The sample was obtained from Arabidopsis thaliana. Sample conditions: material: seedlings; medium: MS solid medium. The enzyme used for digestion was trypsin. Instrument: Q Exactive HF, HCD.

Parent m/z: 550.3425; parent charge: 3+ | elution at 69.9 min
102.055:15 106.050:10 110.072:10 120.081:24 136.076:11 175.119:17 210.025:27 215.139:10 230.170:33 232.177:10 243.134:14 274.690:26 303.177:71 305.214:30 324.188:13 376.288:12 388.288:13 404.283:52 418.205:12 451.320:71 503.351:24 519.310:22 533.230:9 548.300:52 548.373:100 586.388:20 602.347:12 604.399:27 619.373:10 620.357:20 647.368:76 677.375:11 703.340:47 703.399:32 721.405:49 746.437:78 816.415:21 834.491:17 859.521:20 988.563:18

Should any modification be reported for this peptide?
Yes. On the peptide: a TMTpro tag on the N-terminus and a TMTpro tag on K9.

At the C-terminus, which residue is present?
K, that is, lysine.

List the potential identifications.
[TMTpro]-NEVVLEIPK[TMTpro] (prob. 99%)

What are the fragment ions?
102.055 = immonium E | 274.690 = y2^2 | 305.214 = tag ion | 451.320 = y1 | 548.300 = b2 | 548.373 = y2 | 619.373 = a3 | 647.368 = b3 | 746.437 = b4 | 859.521 = b5 | 988.563 = b6
Probably co-isolated: [TMTpro]-VDTTILGLDDQR, 3+, precursor 550.64. Ions: 175.119 = y1 | 303.177 = y2 | 418.205 = y3 | 519.310 = b2 | 533.230 = y4 | 620.357 = b3 | 703.340 = y6 | 721.405 = b4 | 834.491 = b5